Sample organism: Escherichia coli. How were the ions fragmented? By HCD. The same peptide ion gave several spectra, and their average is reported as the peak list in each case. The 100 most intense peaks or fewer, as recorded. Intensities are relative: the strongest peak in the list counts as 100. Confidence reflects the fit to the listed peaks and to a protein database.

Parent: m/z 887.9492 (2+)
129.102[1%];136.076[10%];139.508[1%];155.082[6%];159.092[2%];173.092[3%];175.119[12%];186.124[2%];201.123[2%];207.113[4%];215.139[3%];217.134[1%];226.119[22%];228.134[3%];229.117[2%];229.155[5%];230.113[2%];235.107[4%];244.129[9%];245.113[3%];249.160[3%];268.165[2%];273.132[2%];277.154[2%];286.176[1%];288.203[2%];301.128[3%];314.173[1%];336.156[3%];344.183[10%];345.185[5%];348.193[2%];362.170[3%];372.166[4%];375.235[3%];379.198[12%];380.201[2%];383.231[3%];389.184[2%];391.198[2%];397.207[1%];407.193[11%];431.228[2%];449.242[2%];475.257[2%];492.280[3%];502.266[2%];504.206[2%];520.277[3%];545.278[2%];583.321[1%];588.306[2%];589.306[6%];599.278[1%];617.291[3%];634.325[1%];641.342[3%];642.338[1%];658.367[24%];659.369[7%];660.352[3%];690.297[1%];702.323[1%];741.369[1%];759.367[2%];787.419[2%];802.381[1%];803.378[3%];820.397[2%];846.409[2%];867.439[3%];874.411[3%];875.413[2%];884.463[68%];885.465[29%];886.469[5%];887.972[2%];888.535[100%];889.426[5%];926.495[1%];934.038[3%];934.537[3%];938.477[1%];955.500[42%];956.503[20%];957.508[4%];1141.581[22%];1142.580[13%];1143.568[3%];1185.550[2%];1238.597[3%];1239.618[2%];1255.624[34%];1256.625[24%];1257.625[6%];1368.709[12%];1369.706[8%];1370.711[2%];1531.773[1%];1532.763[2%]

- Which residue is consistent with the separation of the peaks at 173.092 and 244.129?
  Difference 71.037, in line with alanine (A) (residue mass 71.037).

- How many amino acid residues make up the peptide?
  It has 15 residues.

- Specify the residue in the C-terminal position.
  R, that is, arginine.

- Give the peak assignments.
  y1 at 175.12; y2 at 288.20; y3 at 375.24; y5 at 658.37; y7 at 884.46; y8 at 955.50; y9 at 1141.58; y10 at 1255.62; y11 at 1368.71; y12 at 1531.77; b2 at 173.09; b3 at 244.13; b4 at 407.19; b5 at 520.28; b6 at 634.33; b7 at 820.40; y5-NH3 at 641.34; y7-NH3 at 867.44; y8-NH3 at 938.48; y10-NH3 at 1238.60; b2-H2O at 155.08; b3-H2O at 226.12; b4-H2O at 389.18; b5-H2O at 502.27; b6-NH3 at 617.29; b7-NH3 at 803.38; b8-NH3 at 874.41; a4 at 379.20; a5 at 492.28; internal SL at 201.12; internal AY-CO at 207.11; internal IN at 228.13; internal AY at 235.11; internal YI-CO at 249.16; internal NW-CO at 273.13; internal YI at 277.15; internal NW at 301.13; internal TAY at 336.16; internal AYI at 348.19; internal NWA at 372.17; internal YIN at 391.20; internal TAYI at 449.24; imm Y at 136.08; imm W at 159.09; a4 isotope at 380.20; y5-NH3 isotope at 642.34; y5 isotope at 659.37; b8-NH3 isotope at 875.41; y7 isotope at 885.47; y7 2nd isotope at 886.47; y8 isotope at 956.50; y8 2nd isotope at 957.51; y9 isotope at 1142.58; y9 2nd isotope at 1143.57; y10-NH3 isotope at 1239.62; y10 isotope at 1256.63; y10 2nd isotope at 1257.63; y11 isotope at 1369.71; y11 2nd isotope at 1370.71; y12 isotope at 1532.76

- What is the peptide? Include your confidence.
  ATAYINWAPEPWSLR (very strong)

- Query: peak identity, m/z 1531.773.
  m/z 1531.773 is assigned as y12, that is, the last 12 residues (YINWAPEPWSLR), charge 1+.

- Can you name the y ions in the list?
  y1, y2, y3, y5, y7, y8, y9, y10, y11 and y12.